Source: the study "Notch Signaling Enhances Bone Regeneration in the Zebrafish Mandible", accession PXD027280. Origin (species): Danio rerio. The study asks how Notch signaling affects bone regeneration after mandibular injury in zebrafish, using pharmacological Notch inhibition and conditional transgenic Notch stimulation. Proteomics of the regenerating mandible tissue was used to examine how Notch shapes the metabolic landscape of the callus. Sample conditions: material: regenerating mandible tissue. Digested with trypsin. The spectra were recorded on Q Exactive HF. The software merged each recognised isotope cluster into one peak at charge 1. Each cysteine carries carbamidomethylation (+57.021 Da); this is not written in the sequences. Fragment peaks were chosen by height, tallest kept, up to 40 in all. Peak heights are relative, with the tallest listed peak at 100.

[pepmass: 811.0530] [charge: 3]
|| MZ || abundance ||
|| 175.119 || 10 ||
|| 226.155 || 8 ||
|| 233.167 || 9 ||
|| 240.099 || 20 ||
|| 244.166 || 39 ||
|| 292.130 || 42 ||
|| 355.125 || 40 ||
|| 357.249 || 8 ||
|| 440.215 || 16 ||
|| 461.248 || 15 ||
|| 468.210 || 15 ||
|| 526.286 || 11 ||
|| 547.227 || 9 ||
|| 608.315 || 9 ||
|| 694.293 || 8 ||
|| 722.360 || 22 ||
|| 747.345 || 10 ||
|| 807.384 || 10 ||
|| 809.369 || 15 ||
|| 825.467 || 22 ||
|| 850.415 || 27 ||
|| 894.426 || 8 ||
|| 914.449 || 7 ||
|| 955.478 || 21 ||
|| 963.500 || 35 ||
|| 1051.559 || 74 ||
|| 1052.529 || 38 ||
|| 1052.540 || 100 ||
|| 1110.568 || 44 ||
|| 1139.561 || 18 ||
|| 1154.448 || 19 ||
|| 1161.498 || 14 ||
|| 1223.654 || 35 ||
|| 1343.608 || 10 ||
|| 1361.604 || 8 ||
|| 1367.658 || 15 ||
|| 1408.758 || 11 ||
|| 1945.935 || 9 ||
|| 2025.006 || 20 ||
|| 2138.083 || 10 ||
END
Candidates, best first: {"EQDLFFFHDLSPGSCFFLPK": "90%"}
Chemical formula: C116H159N25O31S
Theoretical neutral mass: 2430.1355 Da
Precursor error: +0.7 ppm
Share of listed intensity explained: 30%
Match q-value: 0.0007
Species: Danio rerio
Stretches of unproven order: E1-L4, F5-H8, D9-L10, G13-F17, P19-K20
Peak identities:
244.17	y2
357.25	y3
955.48	y8
1052.53	y9
1139.56	y10
1367.66	y12
1945.94	y16
226.16	y2-H2O
240.10	b2-H2O
355.13	b3-H2O
468.21	b4-H2O
1161.50	b9-H2O
1361.60	b11-H2O